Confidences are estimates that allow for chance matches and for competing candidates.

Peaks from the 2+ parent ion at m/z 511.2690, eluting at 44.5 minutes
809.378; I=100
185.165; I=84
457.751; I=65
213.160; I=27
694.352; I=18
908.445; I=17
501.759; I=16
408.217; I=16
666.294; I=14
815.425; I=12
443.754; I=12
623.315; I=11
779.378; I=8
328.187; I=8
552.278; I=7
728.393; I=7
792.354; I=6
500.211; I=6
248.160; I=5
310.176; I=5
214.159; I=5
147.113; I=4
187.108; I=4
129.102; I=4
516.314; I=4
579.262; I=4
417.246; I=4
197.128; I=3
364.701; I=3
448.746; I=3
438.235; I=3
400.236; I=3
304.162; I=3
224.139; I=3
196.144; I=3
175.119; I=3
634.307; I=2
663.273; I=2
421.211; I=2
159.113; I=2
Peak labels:
mz,ion
129.102,y1-18
147.113,y1
185.165,a2
213.160,b2
310.176,y2
328.187,b3
421.211,y3-17
438.235,y3
552.278,y4
623.315,y5
694.352,y6
792.354,y7-17
809.378,y7
908.445,y8
Call: IVDAANQYK (near certain)
Formula: C45H72N12O15; Monoisotopic mass: 1020.5240 Da; Precursor mass error: -0.6 ppm; Observed mass: 1020.523 Da; Order not fixed by the main ion series: none

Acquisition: Digested with trypsin. MS used: Orbitrap Fusion.